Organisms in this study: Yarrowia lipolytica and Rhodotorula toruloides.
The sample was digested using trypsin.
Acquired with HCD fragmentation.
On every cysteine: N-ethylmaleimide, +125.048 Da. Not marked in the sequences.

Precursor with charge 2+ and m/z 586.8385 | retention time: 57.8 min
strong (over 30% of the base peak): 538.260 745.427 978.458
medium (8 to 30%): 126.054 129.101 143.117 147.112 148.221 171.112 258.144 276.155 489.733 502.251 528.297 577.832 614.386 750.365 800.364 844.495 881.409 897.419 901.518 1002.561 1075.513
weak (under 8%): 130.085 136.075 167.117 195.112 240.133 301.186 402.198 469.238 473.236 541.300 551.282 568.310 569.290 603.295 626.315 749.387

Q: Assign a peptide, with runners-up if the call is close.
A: VATGVMTVLGPK [high]

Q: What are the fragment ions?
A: 147.11 y1 | 301.19 y3 | 614.39 y6 | 745.43 y7 | 844.50 y8 | 901.52 y9 | 1002.56 y10 | 171.11 b2 | 129.10 y1-H2O | 130.09 y1-NH3 | 528.30 y11-H2O^2 | 143.12 a2 | 577.83 p-H2O^2 | 240.13 internal TGV-H2O | 258.14 internal TGV